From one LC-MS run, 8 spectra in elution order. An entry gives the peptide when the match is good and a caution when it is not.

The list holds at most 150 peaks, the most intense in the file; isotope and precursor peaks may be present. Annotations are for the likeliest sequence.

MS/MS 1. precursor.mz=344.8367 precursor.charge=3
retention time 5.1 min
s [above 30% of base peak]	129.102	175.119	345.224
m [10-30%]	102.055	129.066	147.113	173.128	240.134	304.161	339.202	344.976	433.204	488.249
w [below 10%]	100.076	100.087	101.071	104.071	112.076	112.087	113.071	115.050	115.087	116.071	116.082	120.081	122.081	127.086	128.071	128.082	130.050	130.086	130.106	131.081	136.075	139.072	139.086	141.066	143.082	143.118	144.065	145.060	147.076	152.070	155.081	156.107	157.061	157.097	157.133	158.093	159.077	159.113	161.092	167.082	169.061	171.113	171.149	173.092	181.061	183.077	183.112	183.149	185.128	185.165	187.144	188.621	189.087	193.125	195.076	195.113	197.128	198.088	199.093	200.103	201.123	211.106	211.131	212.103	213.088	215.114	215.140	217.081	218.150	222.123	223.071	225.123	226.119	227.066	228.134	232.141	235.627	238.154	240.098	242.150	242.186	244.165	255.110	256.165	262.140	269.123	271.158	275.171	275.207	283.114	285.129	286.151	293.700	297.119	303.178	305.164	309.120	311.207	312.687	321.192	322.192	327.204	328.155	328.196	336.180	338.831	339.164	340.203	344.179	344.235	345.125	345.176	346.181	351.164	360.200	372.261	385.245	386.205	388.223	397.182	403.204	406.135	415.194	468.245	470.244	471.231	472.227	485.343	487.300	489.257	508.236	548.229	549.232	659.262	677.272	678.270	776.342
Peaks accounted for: 175.119: y(1) +R; 304.161: y(2) +E; 433.204: y(3) +E; 548.229: y(4) +D; 677.272: y(5) +E; 776.342: y(6) +V; 158.093: y(1)-NH3; 286.151: y(2)-H2O; 415.194: y(3)-H2O; 659.262: y(5)-H2O; 240.134: b(2)-NH3; 120.081: b(2)-H2O^2; 339.202: b(3)-NH3; 468.245: b(4)-NH3; 101.071: a(1); 338.831: precursor-H2O^3; 102.055: imm. E; 112.087: imm. R-NH3; 305.164: y(2) isotope; 339.164: precursor-H2O^3 isotope; 340.203: b(3)-NH3 isotope; 549.232: y(4) isotope; 678.270: y(5) isotope
Best hit: QKVEDEER
Certainty: very high, 99%
Precursor error: -0.1 ppm
Cleavages seen: 6 of 7

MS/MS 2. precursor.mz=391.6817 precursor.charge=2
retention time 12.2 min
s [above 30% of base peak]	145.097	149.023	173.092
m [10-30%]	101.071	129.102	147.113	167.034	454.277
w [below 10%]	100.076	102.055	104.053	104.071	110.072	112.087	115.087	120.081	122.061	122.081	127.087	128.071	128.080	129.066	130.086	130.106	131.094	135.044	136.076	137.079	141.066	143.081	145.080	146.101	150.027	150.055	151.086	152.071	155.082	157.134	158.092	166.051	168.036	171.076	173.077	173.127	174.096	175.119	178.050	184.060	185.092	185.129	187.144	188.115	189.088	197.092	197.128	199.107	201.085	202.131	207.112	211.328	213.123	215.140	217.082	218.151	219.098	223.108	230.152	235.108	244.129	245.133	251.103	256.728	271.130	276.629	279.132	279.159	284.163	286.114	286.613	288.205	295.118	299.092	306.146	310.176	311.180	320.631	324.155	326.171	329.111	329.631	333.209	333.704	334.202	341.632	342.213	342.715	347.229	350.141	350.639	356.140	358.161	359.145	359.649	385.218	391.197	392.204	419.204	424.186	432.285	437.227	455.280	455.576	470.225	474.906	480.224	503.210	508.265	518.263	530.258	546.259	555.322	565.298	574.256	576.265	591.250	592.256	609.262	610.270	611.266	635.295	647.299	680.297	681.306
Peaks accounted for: none made
Best hit: not identified

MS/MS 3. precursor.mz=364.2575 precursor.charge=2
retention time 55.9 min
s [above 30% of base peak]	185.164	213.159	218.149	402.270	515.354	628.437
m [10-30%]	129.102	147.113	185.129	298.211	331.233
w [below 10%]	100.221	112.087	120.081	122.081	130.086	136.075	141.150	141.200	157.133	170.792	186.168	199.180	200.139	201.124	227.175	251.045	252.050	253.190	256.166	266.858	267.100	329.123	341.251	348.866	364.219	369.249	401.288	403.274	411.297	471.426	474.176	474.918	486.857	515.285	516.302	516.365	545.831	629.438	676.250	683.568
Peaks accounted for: 147.113: y(1) +K; 218.149: y(2) +A; 331.233: y(3) +L; 402.270: y(4) +A; 515.354: y(5) +I; 628.437: y(6) +L; 213.159: b(2) +VL; 129.102: y(1)-H2O; 130.086: y(1)-NH3; 200.139: y(2)-H2O; 201.124: y(2)-NH3; 185.164: a(2); 157.133: int IA-CO; 185.129: int IA; 199.180: int LI-CO; 227.175: int LI; 256.166: int ALA; 298.211: int LIA; 369.249: int IALA; 411.297: int LIAL; 186.168: a(2) isotope; 403.274: y(4) isotope; 629.438: y(6) isotope
Best hit: VLIALAK
Certainty: very high, 98%
Precursor error: +0.1 ppm
Cleavages seen: 6 of 6
Protein match: valine--tRNA ligase (AXG93_723s1110, A0A176VBH3)

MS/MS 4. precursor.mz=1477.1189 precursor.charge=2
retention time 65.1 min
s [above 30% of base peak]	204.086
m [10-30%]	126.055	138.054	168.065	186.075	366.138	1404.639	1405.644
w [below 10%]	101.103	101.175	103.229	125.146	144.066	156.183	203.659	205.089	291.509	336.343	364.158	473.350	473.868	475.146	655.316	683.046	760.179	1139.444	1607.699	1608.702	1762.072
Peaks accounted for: none made
Best hit: unidentified

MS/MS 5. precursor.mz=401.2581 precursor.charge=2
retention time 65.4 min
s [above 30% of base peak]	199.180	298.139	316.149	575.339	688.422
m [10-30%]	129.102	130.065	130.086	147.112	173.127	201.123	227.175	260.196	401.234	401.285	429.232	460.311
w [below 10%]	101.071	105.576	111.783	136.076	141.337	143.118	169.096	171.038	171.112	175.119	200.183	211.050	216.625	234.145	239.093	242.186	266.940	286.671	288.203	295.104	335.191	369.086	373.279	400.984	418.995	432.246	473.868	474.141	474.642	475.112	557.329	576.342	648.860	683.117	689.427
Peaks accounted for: 147.112: y(1) +K; 260.196: y(2) +L; 373.279: y(3) +L; 460.311: y(4) +S; 575.339: y(5) +D; 688.422: y(6) +I; 227.175: b(2) +LI; 429.232: b(4) +DS; 129.102: y(1)-H2O; 130.086: y(1)-NH3; 242.186: y(2)-H2O; 557.329: y(5)-H2O; 199.180: a(2); 173.127: int SL-CO; 201.123: int SL; 298.139: int IDS-H2O; 316.149: int IDS; 200.183: a(2) isotope; 576.342: y(5) isotope; 689.427: y(6) isotope
Best hit: LIDSLLK
Certainty: moderate, 65%
Competing matches: ILDSIIK - very low, 30%
The sequence fits with Ile and with Leu.

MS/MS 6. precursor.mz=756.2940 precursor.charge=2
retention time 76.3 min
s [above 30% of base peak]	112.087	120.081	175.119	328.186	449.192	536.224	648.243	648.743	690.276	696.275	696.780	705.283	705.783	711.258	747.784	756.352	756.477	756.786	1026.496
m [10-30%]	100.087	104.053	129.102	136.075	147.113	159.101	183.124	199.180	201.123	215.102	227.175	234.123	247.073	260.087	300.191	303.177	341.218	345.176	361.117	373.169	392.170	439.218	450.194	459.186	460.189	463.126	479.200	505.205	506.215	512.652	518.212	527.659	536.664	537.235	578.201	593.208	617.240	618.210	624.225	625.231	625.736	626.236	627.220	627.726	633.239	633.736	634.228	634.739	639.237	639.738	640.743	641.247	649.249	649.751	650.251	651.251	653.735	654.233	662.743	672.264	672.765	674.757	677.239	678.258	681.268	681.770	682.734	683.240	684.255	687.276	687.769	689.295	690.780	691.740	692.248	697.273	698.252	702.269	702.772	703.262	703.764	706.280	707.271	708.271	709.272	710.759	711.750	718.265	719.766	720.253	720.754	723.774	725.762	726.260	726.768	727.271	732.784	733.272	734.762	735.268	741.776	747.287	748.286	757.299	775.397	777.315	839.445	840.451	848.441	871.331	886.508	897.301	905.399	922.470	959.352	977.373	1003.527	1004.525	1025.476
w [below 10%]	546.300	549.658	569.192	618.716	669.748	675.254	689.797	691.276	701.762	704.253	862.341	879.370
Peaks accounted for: none made
Best hit: no peptide assigned

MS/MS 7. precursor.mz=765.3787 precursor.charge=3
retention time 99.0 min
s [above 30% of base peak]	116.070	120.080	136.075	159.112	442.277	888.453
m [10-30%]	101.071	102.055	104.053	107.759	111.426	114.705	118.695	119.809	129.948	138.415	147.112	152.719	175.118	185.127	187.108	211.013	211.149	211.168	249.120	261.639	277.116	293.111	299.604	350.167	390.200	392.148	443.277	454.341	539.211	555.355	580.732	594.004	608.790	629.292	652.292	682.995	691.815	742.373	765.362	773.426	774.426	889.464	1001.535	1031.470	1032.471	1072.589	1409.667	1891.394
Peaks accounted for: none made
Best hit: unknown

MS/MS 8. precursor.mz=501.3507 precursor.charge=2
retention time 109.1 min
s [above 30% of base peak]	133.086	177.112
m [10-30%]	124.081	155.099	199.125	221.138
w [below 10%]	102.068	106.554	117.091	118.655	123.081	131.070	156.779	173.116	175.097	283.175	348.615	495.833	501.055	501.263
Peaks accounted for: none made
Best hit: no reliable match

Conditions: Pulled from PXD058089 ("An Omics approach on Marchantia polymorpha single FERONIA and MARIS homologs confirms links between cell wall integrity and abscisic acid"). The sample material stems from Marchantia polymorpha. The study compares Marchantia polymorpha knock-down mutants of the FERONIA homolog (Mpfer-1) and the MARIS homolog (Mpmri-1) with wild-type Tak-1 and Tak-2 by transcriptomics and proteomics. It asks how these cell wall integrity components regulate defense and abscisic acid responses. Sample conditions: run type: fraction series; material: thallus with rhizoids; pooled conditions: Tak-1, Tak-2, Mpfer-1, Mpmri-1; extract: strong cation exchange fractionation; fraction: SCX fraction 6. Enzyme: trypsin. Spectra from Q Exactive Plus, fragmentation method HCD.